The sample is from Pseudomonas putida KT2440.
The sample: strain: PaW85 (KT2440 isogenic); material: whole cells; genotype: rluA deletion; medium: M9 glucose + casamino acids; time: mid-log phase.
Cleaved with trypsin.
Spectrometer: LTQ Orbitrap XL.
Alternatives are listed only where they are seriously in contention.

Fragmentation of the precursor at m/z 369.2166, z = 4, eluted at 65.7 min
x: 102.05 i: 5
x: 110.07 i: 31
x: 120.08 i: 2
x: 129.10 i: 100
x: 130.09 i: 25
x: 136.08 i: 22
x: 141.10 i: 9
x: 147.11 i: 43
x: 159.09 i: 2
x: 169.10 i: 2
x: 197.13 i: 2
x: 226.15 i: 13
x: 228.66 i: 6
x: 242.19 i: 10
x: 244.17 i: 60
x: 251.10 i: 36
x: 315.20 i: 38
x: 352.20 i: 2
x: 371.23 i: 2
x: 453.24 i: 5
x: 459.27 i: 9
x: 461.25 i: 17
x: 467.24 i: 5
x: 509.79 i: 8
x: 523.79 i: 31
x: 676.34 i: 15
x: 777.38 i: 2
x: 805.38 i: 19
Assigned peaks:
ion	m/z
immonium E	102.05
y1-H2O	129.10
y1-NH3	130.09
immonium Y	136.08
internal-AP-CO	141.10
y1	147.11
internal-AP	169.10
y2-H2O	226.15
b2	242.19
y2	244.17
y3	315.20
b3	371.23
b7++	459.27
b8++	523.79
Proposed sequence: LKEIYRNEIAPK (confidence 99%)
PTMs: none
Theoretical neutral mass: 1472.8351 Da
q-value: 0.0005
Order not shown by the fragments: L1-K2, I4-N7